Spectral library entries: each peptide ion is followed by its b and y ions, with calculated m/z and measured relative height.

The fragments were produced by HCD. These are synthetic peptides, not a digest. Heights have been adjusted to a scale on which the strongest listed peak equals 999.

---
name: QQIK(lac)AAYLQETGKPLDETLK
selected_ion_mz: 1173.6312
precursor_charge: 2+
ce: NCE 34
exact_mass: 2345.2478
data:
  147.113: 82  # y1
  257.124: 471  # b2
  260.197: 79  # y2
  361.245: 84  # y3
  370.208: 406  # b3
  490.287: 112  # y4
  570.325: 95  # b4
  605.314: 113  # y5
  641.362: 67  # b5
  712.399: 77  # b6
  736.404: 41  # y13^2
  815.451: 999  # y7
  875.462: 40  # b7
  943.546: 89  # y8
  1000.567: 170  # y9
  1101.615: 257  # y10
  1230.658: 132  # y11
  1358.716: 137  # y12
  1471.800: 275  # y13
  1634.864: 190  # y14
  1705.901: 249  # y15
  1776.938: 167  # y16
  1977.054: 90  # y17

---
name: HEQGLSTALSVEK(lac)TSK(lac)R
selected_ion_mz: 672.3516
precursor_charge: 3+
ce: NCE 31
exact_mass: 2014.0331
data:
  175.119: 339  # y1
  198.087: 7  # b3^2
  267.109: 60  # b2
  375.235: 175  # y2
  377.180: 9  # b7^2
  382.219: 144  # y5^2
  395.167: 9  # b3
  412.698: 112  # b8^2
  446.740: 75  # y6^2
  452.189: 30  # b4
  462.267: 430  # y3
  469.241: 35  # b9^2
  496.275: 69  # y7^2
  512.757: 110  # b10^2
  539.791: 7  # y8^2
  563.315: 776  # y4
  565.273: 221  # b5
  652.305: 88  # b6
  753.353: 264  # b7
  763.431: 375  # y5
  777.394: 19  # b14^2
  824.390: 480  # b8
  892.473: 999  # y6
  920.968: 32  # b16^2
  937.474: 170  # b9
  939.494: 25  # y16^2
  991.542: 175  # y7
  1024.506: 110  # b10
  1078.574: 388  # y8
  1123.574: 8  # b11
  1191.658: 107  # y9
  1252.617: 91  # b12
  1640.813: 11  # b15

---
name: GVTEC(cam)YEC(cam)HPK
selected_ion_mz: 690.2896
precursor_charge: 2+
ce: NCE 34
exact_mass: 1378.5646
data:
  147.113: 696  # y1
  157.097: 364  # b2
  244.166: 848  # y2
  258.145: 547  # b3
  381.224: 170  # y3
  387.187: 89  # b4
  417.184: 69  # y6^2
  497.199: 169  # y7^2
  541.255: 288  # y4
  561.721: 111  # y8^2
  612.245: 163  # y9^2
  617.237: 198  # b10^2
  670.298: 393  # y5
  833.361: 516  # y6
  993.392: 999  # y7
  1122.434: 313  # y8
  1223.482: 447  # y9

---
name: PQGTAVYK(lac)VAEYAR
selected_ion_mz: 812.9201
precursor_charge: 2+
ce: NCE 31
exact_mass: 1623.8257
data:
  175.119: 283  # y1
  226.119: 999  # b2
  246.156: 57  # y2
  283.140: 249  # b3
  384.188: 230  # b4
  409.219: 280  # y3
  455.225: 220  # b5
  536.277: 48  # y8^2
  538.262: 112  # y4
  554.293: 198  # b6
  609.299: 339  # y5
  700.364: 27  # y12^2
  708.367: 417  # y6
  717.357: 49  # b7
  908.484: 437  # y7
  917.473: 14  # b8
  1016.541: 14  # b9
  1071.547: 904  # y8
  1087.578: 22  # b10
  1170.615: 437  # y9
  1241.652: 421  # y10
  1342.700: 102  # y11
  1399.722: 970  # y12
  1527.780: 107  # y13